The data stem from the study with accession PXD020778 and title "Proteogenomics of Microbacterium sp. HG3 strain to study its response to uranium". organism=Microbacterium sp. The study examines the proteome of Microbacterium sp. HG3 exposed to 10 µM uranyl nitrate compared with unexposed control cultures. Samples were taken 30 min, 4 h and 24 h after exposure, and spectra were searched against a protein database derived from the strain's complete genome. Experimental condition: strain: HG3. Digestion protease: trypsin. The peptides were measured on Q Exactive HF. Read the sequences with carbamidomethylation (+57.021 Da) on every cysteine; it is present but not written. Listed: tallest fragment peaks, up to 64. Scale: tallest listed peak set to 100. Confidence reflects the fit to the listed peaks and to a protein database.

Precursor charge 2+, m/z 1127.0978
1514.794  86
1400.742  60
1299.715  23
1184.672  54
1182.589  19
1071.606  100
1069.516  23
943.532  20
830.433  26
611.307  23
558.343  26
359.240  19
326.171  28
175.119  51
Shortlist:
1. LGDPLDKNTDIGAINSAAQLAR (99%)
Elemental formula: C95H161N29O34 | Calculated mass: 2252.1761 Da | Backbone bonds with an ion: 11 of 21 | Protein match: Aldehyde dehydrogenase family protein (NMQ05_07535, A0ACD4BA85) | Neutral mass: 2252.181 Da
Explained peaks:
1514.794  86 y15
1400.742  60 y14
1299.715  23 y13
1184.672  54 y12
1182.589  19 b11
1071.606  100 y11
1069.516  23 b10
943.532  20 y9
830.433  26 y8
611.307  23 b6
558.343  26 y5
359.240  19 y3
326.171  28 internal DPL
175.119  51 y1